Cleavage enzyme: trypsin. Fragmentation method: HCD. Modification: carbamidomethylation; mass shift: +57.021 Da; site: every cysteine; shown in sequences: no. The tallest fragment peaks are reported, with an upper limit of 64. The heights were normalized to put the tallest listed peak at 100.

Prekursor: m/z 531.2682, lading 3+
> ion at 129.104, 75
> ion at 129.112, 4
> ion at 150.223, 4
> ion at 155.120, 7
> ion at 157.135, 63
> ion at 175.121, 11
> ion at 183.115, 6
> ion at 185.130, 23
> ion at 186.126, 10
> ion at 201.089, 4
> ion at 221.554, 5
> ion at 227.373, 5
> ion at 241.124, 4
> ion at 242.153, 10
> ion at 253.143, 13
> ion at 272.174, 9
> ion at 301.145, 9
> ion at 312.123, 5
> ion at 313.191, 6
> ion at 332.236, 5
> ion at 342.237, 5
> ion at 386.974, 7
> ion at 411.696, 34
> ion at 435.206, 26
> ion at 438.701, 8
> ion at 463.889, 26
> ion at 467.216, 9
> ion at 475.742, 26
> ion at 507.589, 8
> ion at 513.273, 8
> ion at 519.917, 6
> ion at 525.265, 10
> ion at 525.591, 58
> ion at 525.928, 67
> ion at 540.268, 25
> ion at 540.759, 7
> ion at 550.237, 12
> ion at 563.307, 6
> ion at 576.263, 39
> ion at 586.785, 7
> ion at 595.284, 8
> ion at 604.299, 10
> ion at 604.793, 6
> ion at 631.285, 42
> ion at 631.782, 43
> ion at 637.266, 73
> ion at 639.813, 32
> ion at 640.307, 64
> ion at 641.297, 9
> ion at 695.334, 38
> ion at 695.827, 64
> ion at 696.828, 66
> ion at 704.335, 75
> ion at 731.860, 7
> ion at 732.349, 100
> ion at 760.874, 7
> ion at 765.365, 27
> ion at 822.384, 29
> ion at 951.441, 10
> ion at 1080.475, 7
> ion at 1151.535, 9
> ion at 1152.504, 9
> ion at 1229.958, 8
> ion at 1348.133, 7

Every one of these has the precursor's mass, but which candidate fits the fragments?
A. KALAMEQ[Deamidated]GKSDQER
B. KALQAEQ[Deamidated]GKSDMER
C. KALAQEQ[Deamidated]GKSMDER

B
Matched b and y ions per candidate: 3 for A, 11 for B and 9 for C.

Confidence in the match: 0.98
Peak identities: y(1) = 175.121 | b(2)-NH3 = 183.115 | ALQ internal = 313.191 | y(7)^2+ = 411.696 | y(3) = 435.206 | y(8)-H2O^2+ = 467.216 | b(10)-NH3^2+ = 513.273 | p-H2O^3+ = 525.265 | p-NH3^3+ = 525.591 | p-NH3^3+ isotope = 525.928 | y(4) = 550.237 | y(10)^2+ = 576.263 | y(11)-H2O^2+ = 631.285 | y(11)-NH3^2+ = 631.782 | y(5) = 637.266 | y(12)^2+ = 696.828 | y(13)^2+ = 732.349 | y(6) = 765.365 | y(7) = 822.384 | y(8) = 951.441 | y(9) = 1080.475